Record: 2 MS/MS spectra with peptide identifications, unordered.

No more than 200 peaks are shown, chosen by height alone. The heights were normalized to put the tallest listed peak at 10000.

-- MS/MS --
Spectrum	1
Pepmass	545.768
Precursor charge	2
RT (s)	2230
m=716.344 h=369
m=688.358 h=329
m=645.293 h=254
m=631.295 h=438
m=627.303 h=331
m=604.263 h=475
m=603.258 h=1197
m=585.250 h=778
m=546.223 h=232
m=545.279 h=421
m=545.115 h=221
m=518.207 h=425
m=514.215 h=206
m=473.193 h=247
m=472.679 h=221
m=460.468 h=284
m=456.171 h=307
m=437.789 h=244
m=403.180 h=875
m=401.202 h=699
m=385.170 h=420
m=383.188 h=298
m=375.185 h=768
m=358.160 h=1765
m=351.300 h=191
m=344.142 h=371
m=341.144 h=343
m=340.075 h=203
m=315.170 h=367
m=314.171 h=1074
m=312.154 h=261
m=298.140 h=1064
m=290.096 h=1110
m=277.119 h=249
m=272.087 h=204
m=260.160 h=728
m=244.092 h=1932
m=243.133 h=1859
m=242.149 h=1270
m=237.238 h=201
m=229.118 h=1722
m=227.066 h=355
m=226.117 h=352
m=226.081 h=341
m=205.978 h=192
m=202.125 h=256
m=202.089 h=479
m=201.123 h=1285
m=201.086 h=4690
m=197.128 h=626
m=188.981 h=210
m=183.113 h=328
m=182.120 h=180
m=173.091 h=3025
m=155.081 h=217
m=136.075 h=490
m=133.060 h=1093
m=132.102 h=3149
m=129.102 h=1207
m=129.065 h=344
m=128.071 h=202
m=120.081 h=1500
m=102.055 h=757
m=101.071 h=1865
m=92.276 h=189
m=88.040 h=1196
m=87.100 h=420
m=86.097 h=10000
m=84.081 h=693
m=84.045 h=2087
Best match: AEISSDIDQL
Est. probability: 99%
Other contenders: -
Theoretical neutral mass: 1089.5190 Da | Backbone bonds with an ion: 7 of 9 | Protein's organism: Homo sapiens
Marked peaks: 132.10 is y1, 260.16 is y2, 375.19 is y3, 201.09 is b2, 314.17 is b3, 401.20 is b4, 603.26 is b6, 716.34 is b7, 242.15 is y2-18, 243.13 is y2-17, 358.16 is y3-17, 383.19 is b4-18, 585.25 is b6-18, 173.09 is a2, 183.11 is int. IS-18, 201.12 is int. IS, 229.12 is int. DI, 244.09 is int. DQ, 272.09 is int. SSD-18, 290.10 is int. SSD, 344.14 is int. DID, 403.18 is int. ISSD, 84.05 is E-18 immonium, 86.10 is L/I immonium, 88.04 is D immonium, 101.07 is Q immonium, 102.06 is E immonium, 87.10 is L/I immonium 13C, 202.09 is b2 13C, 202.13 is int. IS 13C, 604.26 is b6 13C

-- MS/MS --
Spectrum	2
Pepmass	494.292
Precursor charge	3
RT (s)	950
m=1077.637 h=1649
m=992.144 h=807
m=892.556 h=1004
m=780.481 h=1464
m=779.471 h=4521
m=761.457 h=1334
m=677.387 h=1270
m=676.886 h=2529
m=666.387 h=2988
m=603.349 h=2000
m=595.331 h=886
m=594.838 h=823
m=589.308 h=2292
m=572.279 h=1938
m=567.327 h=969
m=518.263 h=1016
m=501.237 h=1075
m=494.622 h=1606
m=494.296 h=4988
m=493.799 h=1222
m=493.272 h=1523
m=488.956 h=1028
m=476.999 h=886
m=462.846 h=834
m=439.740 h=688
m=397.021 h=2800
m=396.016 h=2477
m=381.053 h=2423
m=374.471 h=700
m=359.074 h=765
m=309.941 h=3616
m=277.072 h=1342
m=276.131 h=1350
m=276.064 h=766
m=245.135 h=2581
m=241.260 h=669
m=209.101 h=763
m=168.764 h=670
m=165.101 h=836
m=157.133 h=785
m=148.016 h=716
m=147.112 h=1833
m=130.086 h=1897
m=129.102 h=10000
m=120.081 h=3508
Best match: KFQNALLVRYTK
Est. probability: 99%
Other contenders: -
Theoretical neutral mass: 1479.8562 Da | Backbone bonds with an ion: 9 of 11 | Protein's organism: Homo sapiens
Marked peaks: 147.11 is y1, 567.33 is y4, 666.39 is y5, 779.47 is y6, 892.56 is y7, 1077.64 is y9, 603.35 is y10^2, 676.89 is y11^2, 518.26 is b4, 589.31 is b5, 129.10 is y1-18, 130.09 is y1-17, 761.46 is y6-18, 594.84 is y10-17^2, 501.24 is b4-17, 572.28 is b5-17, 276.13 is int. FQ, 120.08 is F immonium, 677.39 is y11^2 13C, 780.48 is y6 13C

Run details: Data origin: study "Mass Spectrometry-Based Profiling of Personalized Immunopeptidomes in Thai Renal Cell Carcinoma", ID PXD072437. Material from Homo sapiens was analysed. Sample conditions: material: kidney tumour tissue; clinical group: renal cell carcinoma; extract: HLA class I immunopeptides (W6/32 immunoprecipitation); fraction: 3. No protease step here; the peptides were measured undigested. MS used: Q Exactive HF.